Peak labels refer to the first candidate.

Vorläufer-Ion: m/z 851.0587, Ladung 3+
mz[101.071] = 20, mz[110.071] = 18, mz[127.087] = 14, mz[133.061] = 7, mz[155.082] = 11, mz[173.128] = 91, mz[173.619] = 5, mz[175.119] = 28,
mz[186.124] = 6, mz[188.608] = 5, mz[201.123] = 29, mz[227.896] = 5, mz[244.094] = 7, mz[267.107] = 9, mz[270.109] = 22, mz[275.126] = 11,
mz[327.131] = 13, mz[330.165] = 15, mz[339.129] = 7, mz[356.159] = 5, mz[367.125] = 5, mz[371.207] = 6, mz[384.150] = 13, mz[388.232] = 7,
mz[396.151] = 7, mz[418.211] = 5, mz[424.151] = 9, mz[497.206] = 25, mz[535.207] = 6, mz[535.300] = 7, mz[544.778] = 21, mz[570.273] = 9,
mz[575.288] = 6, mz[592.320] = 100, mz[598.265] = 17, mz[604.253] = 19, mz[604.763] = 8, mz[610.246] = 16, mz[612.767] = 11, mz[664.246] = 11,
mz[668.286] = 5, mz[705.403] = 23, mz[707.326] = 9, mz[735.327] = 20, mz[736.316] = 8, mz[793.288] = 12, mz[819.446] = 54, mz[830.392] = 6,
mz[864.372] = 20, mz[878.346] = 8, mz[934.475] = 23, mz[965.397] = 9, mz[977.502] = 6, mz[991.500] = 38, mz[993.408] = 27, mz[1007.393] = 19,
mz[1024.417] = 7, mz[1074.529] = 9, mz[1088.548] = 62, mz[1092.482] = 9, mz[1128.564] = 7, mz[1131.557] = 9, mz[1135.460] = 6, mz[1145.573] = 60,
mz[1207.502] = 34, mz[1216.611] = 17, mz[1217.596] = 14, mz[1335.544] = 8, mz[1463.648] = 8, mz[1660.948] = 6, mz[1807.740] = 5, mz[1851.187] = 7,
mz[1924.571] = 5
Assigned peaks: nothing assigned
Top hit: none found
Neutral mass: 2550.154 Da

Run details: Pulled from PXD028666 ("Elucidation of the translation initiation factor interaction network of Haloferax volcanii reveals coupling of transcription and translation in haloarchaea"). The biological source of the sample is Haloferax volcanii. Recorded for this sample: material: cytoplasmic extract, nickel affinity eluate; extract: His6-tag co-affinity isolation, tryptic digest. Cleaved with trypsin. Recorded with HCD fragmentation (instrument: LTQ Orbitrap Velos).